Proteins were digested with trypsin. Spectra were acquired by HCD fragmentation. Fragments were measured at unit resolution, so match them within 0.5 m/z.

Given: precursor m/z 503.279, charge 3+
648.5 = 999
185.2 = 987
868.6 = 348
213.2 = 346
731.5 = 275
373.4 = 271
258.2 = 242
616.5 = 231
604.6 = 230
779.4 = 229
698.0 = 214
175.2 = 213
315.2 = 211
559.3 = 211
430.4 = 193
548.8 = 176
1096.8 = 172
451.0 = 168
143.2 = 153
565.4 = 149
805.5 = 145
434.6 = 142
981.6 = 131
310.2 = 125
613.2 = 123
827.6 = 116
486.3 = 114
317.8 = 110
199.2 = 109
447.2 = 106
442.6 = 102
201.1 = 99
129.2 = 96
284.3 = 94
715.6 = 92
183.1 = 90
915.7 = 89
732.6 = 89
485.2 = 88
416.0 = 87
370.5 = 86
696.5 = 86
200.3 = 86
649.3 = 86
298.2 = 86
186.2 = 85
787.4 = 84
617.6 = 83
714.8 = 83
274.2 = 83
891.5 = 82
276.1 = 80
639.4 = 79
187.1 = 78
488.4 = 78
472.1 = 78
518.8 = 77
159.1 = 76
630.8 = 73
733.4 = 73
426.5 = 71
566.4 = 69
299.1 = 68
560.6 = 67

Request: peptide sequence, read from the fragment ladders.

The precursor sits at m/z 503.279 with charge 3+, so the neutral mass is 1506.815 Da.

Series: y; read from: C-terminus; start: water plus a proton (19.018):
y1 175.2: +156.2 = R
y2 274.2: +99.0 = V
y3 373.4: +99.2 = V
y4 488.4: +115.0 = D
y5 616.5: +128.1 = K/Q
y6 731.5: +115.0 = D
y7 868.6: +137.1 = H
y8 981.6: +113.0 = L/I
y9 1096.8: +115.2 = D
Step from the last y ion to MH+: 411.0 = an open gap

b series, read from the N-terminus, starting from a proton (1.007):
b2 213.2: +212.2 = a gap that fits D + P, or L/I + V (order open)
b3 284.3: +71.1 = A

Between the cleavages of b 284.3 and y 1096.8, by the precursor mass: 127.7 = K/Q

These singly charged ions give only part of the sequence: <gap 212.2>A(K/Q)DLHD(K/Q)DVVR. Mass does not tell L from I, so L stands for either.

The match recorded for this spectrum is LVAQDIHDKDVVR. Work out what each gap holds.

The gap of 212.2 is LV, calculated 212.152.
The whole peptide comes to 1506.815 Da, against 1506.815 measured.

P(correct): 99%
Ions assigned: 175.2 (y1), 185.2 (a2), 213.2 (b2), 274.2 (y2), 284.3 (b3), 373.4 (y3), 447.2 (b8++), 488.4 (y4), 548.8 (y9++), 613.2 (y10++), 616.5 (y5), 617.6 (y5 isotope), 639.4 (y11-H2O++), 648.5 (y11++), 698.0 (y12++), 731.5 (y6), 732.6 (y6 isotope), 868.6 (y7), 981.6 (y8), 1096.8 (y9)